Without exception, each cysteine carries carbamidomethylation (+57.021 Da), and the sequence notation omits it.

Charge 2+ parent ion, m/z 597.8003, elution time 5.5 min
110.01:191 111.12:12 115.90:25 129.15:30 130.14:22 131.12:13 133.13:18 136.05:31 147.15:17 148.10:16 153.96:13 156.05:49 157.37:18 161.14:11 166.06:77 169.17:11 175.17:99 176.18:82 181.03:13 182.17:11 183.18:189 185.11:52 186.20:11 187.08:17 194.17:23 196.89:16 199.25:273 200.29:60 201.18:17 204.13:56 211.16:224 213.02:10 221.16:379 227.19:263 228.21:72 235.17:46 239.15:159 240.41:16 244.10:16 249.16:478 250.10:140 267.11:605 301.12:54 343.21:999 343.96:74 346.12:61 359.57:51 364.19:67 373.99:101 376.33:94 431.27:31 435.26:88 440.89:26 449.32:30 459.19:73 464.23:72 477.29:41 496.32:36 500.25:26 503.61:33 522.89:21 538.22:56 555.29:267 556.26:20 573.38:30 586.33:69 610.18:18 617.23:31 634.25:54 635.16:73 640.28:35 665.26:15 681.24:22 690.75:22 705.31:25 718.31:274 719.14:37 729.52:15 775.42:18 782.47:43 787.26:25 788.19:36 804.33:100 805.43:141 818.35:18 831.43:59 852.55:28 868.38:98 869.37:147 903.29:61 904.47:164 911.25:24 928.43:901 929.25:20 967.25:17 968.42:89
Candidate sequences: {"EHPIYPDPAR": "very high"}
PTMs: none; Formula: C54H79N15O16; Explained intensity: 51%; Bonds covered: 6 of 9
Annotation:
ion	m/z
y3	343.21
y8	928.43
b2	267.11
b2-H2O	249.16
y6	718.31
y5	555.29
imm H	110.01
a2	239.15
y1	175.17
b4-H2O	459.19
b3	364.19
b3-H2O	346.12
y7	831.43
y5-NH3	538.22
b4	477.29
y6 13C	719.14
b5	640.28
imm Y	136.05
a4	449.32
y5 13C	556.26
y8 13C	929.25

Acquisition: Spectral libraries for DIA and PRM assays of viral proteins were also generated. The proteins underwent trypsin digestion. Analysis was carried out on Orbitrap Fusion Lumos. The fragment scans are low resolution (about ±0.5 m/z).